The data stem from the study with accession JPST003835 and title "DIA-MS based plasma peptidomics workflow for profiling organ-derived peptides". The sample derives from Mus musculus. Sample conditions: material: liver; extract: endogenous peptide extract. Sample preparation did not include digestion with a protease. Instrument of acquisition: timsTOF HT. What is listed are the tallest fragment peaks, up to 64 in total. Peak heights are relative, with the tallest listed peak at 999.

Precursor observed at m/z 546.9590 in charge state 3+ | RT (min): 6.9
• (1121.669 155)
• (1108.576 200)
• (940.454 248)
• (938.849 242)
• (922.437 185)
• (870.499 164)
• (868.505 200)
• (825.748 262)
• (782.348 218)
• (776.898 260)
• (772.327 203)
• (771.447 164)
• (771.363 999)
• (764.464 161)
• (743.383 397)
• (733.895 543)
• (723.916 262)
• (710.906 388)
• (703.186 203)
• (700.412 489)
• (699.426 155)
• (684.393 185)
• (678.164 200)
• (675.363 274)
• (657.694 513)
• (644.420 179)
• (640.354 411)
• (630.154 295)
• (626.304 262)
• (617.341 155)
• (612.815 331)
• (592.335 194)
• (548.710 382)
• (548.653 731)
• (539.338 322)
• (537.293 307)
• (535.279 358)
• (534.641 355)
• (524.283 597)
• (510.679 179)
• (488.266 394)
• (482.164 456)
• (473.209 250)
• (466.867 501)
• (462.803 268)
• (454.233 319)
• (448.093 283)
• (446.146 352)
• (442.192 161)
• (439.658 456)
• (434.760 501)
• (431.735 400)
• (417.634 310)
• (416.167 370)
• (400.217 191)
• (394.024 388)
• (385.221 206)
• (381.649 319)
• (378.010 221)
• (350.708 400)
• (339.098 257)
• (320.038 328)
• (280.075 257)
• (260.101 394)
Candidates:
1) RDLQEEPAPVRKNS, 90%
Modifications: none
Theoretical neutral mass: 1637.8485 Da
Precursor error: +4.0 ppm
Matched intensity: 18%
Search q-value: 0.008
Protein match: Leucine-rich PPR motif-containing protein, mitochondrial (Lrpprc, Q6PB66)
Position in protein: 66-79
Measured neutral mass: 1637.855 Da
Residues the ladder does not order: R1-L3, Q4-E6, P9-S14
Interpreted peaks: 350.708 y6++ | 385.221 b3 | 434.760 y8++ | 675.363 y12-H2O++ | 700.412 y6 | 771.363 b6 | 771.447 y7 | 868.505 y8 | 922.437 b8-NH3 | 1108.576 y10-H2O